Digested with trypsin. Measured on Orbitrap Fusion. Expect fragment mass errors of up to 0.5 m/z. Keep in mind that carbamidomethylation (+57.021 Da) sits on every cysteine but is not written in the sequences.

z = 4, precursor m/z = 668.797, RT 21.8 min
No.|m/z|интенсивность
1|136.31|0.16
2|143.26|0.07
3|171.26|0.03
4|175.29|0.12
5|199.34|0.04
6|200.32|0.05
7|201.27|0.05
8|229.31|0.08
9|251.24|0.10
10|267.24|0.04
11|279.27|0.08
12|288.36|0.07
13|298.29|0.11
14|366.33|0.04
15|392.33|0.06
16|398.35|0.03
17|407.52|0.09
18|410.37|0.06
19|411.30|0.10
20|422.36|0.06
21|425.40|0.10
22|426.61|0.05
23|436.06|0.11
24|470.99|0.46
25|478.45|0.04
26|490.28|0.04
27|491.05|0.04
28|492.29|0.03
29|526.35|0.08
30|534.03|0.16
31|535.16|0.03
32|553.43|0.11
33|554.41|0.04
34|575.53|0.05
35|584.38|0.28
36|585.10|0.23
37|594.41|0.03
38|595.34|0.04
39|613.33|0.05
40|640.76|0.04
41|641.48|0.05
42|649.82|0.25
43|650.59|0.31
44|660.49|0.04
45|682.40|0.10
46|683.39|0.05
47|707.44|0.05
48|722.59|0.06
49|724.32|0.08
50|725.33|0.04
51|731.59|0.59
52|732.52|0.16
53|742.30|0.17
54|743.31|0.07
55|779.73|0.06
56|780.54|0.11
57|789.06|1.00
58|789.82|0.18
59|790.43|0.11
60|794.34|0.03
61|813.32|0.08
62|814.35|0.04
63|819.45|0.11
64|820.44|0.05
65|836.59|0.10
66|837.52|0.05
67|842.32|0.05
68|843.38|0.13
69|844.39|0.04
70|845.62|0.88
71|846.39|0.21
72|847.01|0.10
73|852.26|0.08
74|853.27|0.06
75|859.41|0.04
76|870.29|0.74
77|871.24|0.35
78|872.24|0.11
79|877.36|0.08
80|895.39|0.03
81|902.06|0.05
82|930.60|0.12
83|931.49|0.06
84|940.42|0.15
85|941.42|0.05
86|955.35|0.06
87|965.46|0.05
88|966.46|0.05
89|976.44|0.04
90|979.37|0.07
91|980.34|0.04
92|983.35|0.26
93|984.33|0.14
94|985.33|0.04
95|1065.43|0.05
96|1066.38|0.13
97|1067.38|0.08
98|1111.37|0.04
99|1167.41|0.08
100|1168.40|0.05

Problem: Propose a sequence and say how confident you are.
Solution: CHLDSEAGILDYMTSCHEQHLR (near certain, 99%)

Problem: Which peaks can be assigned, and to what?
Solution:
- 175.29: y1
- 298.29: b2 or b5-H2O 2+
- 407.52: b7 2+
- 411.30: b3
- 425.40: y3
- 436.06: b8 2+
- 534.03: y8 2+
- 553.43: y4
- 554.41: y4 isotope
- 584.38: y9 2+
- 585.10: a5
- 613.33: b5
- 649.82: y10 2+
- 682.40: y5
- 683.39: y5 isotope
- 724.32: b6-H2O
- 725.33: b6-H2O isotope
- 731.59: y11 2+
- 742.30: b6
- 743.31: b6 isotope
- 789.06: y12 2+
- 813.32: b7
- 814.35: b7 isotope
- 819.45: y6
- 820.44: y6 isotope
- 845.62: y13 2+
- 852.26: b8-H2O
- 870.29: b8
- 871.24: b8 isotope
- 902.06: y14 2+
- 930.60: y15 2+
- 979.37: y7
- 980.34: y7 isotope
- 983.35: b9
- 984.33: b9 isotope
- 1066.38: y8
- 1067.38: y8 isotope
- 1167.41: y9
- 1168.40: y9 isotope

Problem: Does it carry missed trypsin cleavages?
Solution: None present.

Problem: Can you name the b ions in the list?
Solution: b3, b5, b6, b7, b8 and b9.

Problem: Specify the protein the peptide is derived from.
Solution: Integrator complex subunit 5 (omd, Q9VFS6, Drosophila melanogaster), residues 227 to 248.